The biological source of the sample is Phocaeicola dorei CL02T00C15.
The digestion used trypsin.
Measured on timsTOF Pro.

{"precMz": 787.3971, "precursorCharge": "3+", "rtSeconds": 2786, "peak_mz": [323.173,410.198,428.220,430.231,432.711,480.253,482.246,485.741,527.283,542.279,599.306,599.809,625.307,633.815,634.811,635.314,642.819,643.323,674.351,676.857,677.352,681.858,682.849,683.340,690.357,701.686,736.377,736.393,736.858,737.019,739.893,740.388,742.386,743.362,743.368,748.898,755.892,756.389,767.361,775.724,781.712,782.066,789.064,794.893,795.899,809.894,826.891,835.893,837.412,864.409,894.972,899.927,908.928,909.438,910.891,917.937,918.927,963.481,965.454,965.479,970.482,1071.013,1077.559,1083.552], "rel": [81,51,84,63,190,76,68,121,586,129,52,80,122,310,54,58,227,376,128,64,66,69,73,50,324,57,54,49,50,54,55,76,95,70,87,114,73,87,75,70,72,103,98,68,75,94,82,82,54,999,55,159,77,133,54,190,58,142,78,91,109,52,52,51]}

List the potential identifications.
#1 HLQTYVNNLNSLVPGTEFEGK (very strong, 99%)

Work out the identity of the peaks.
864.41 y8, 643.32 b5, 690.36 b12-H2O^2, 633.82 b11-H2O^2, 642.82 b11^2, 432.71 y8^2, 963.48 y9, 542.28 b9^2, 625.31 b5-H2O, 485.74 b8^2, 748.90 b13^2, 970.48 b8, 742.39 b6, 809.89 y15^2, 740.39 b13-NH3^2, 480.25 b4, 767.36 y7, 781.71 p-NH3^3, 482.25 y9^2, 739.89 b13-H2O^2, 599.31 b10^2, 1083.55 b9

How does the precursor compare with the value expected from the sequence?
m/z (calc) = 787.4009; error = -4.8 ppm.

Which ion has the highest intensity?
At m/z 864.409 the ion is y8, which denotes the last 8 residues (PGTEFEGK), charge 1+.

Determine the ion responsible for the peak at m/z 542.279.
The ion b9^2 accounts for m/z 542.279: the first 9 residues (HLQTYVNNL), charge 2+.